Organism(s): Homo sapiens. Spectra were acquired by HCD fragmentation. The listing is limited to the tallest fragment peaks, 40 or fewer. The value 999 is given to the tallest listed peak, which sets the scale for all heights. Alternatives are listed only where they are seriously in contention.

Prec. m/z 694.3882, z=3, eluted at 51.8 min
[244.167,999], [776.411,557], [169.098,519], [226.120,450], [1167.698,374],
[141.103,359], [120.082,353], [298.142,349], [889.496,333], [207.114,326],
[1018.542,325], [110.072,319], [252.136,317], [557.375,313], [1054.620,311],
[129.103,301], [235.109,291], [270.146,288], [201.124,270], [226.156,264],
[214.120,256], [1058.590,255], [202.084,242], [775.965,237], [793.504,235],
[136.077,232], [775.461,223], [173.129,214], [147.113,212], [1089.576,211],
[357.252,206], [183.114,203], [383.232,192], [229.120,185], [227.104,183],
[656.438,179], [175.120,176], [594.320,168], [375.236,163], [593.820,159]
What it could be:
  GSVNSSPATIINFHVTVLPK 90%
PTMs: none; Molecular formula: C94H153N25O28; Monoisotopic mass: 2080.1317 Da; Precursor mass error: +5.3 ppm; Matched intensity: 49%; Bonds covered: 9 of 19; Organism: Homo sapiens; Neutral mass: 2080.143 Da; Residues the ladder does not order: G1-S6, P7-I10, N12-F13, T16-V17
Fragment annotation:
[244.167,999] "y2+", [776.411,557] "unassigned", [169.098,519] "unassigned", [226.120,450] "b3-H2O+", [1167.698,374] "y10+",
[141.103,359] "unassigned", [120.082,353] "immonium F", [298.142,349] "unassigned", [889.496,333] "unassigned", [207.114,326] "unassigned",
[1018.542,325] "unassigned", [110.072,319] "immonium H", [252.136,317] "internal-PAT-H2O", [557.375,313] "y5+", [1054.620,311] "y9+",
[129.103,301] "y1-H2O+", [235.109,291] "unassigned", [270.146,288] "internal-PAT", [201.124,270] "unassigned", [226.156,264] "y2-H2O+",
[214.120,256] "unassigned", [1058.590,255] "unassigned", [202.084,242] "unassigned", [775.965,237] "y14++ isotope", [793.504,235] "y7+",
[136.077,232] "unassigned", [775.461,223] "y14++", [173.129,214] "unassigned", [147.113,212] "y1+", [1089.576,211] "unassigned",
[357.252,206] "y3+", [183.114,203] "unassigned", [383.232,192] "internal-PATI", [229.120,185] "unassigned", [227.104,183] "unassigned",
[656.438,179] "y6+", [175.120,176] "unassigned", [594.320,168] "unassigned", [375.236,163] "unassigned", [593.820,159] "unassigned"